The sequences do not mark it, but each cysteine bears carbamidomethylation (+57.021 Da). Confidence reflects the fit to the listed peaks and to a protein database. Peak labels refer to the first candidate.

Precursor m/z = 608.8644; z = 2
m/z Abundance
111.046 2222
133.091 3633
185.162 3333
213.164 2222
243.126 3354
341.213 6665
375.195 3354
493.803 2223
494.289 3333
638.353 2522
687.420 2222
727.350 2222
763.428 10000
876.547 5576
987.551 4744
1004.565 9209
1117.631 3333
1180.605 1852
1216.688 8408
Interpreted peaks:
- 763.428: y_6
- 1004.565: y_8
- 341.213: b_3
- 987.551: y_8-NH3
- 185.162: a_2
- 494.289: y_8-NH3^2+
Peptide: VLQIFNIELK, probability 0.90
Mods: none
Molecular formula: C58H97N13O15
Monoisotopic mass: 1215.7227 Da
Mass error: -6.9 ppm
Cleavages seen: 3 of 9
Order taken from the database: V1-L2, F5-K10

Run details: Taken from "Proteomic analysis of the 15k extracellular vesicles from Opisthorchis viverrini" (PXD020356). Source organism: Opisthorchis viverrini. Recorded for this sample: material: extracellular vesicles pelleting at 15,000 g (microvesicles); extract: EV cargo (luminal) proteins. The protein sample was treated with trypsin for digestion. Instrument: TripleTOF 6600.